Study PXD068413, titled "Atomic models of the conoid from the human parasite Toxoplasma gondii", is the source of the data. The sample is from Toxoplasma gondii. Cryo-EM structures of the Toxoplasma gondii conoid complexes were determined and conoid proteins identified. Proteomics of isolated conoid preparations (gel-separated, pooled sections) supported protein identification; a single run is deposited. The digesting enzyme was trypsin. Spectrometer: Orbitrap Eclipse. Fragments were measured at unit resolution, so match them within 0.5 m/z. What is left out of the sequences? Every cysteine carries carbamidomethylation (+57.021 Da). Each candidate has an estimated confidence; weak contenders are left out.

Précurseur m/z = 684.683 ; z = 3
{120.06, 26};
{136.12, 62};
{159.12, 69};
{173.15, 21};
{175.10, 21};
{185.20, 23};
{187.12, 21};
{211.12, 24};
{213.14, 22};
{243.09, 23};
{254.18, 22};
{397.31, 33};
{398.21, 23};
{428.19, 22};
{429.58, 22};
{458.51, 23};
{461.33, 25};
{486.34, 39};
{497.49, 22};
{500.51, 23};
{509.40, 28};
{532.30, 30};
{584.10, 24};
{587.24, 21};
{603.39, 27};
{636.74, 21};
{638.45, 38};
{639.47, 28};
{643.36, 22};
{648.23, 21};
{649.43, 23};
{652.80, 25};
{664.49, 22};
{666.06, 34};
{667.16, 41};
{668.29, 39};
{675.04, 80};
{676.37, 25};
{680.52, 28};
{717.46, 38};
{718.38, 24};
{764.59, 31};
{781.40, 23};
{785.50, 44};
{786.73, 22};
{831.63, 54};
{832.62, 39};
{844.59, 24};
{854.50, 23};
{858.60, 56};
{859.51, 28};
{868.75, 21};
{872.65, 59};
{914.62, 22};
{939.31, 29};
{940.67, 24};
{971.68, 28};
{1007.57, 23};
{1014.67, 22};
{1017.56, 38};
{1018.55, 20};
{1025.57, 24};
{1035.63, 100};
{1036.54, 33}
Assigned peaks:
120.06	immonium F
136.12	immonium Y
159.12	immonium W
254.18	b2
461.33	y4
500.51	y9-H2O^2+
509.40	y9^2+ or b9-H2O^2+
532.30	y5
603.39	y6
638.45	b6
717.46	y7
764.59	y13^2+
785.50	b7
831.63	y8
844.59	a8
854.50	b8-H2O
872.65	b8
1017.56	y9
1018.55	y9 M+1
1035.63	b9
1036.54	b9 M+1
Proposed peptide: RPPSSLFSYWNNAASNLK
Conf.: 0.99
Theoretical neutral mass: 2051.0225 Da; Bond coverage: 11 of 17; Protein: Transmembrane protein (TGRH88_038960, A0A7J6K0T3); Residues: 461-478; Order taken from the database: R1-P2, P3-S5, S15-K18